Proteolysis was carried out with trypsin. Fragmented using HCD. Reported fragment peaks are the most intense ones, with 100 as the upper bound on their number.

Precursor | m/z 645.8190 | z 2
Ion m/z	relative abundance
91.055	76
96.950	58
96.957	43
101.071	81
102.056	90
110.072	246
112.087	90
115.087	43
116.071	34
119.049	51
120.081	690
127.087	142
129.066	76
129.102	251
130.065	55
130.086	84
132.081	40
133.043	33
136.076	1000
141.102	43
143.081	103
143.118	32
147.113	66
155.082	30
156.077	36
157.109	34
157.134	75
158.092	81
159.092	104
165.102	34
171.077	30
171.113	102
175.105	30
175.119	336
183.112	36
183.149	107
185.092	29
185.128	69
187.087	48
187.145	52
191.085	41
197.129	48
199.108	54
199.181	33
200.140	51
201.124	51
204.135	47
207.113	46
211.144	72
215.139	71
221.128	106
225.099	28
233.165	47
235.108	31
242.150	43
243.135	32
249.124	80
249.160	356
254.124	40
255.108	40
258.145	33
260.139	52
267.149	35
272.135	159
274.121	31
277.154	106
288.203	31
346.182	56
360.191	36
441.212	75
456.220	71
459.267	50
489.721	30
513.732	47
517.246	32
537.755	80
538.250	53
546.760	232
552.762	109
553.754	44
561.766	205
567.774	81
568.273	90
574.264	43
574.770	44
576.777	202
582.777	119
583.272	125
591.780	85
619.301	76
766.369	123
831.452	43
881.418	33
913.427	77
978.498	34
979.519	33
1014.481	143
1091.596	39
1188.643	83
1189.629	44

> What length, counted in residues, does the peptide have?
10 amino acid residues.

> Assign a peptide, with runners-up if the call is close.
YLTFFC(cam)LGNR
Confidence in the match: high, 99%
Next best: none

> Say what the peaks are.
112.09 R-17 immonium, 120.08 F immonium, 133.04 C(cam) immonium, 136.08 Y immonium, 157.11 y1-18, 158.09 y1-17, 175.12 y1, 249.16 a2, 272.14 y2-17, 277.15 b2, 346.18 y3, 360.19 b3-18, 459.27 y4, 619.30 y5, 766.37 y6, 913.43 y7, 1014.48 y8

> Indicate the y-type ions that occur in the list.
y1, y3, y4, y5, y6, y7 and y8.

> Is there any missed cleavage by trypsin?
The peptide contains none.

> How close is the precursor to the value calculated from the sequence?
The calculated m/z comes out at 645.8186, for an error of +0.6 ppm.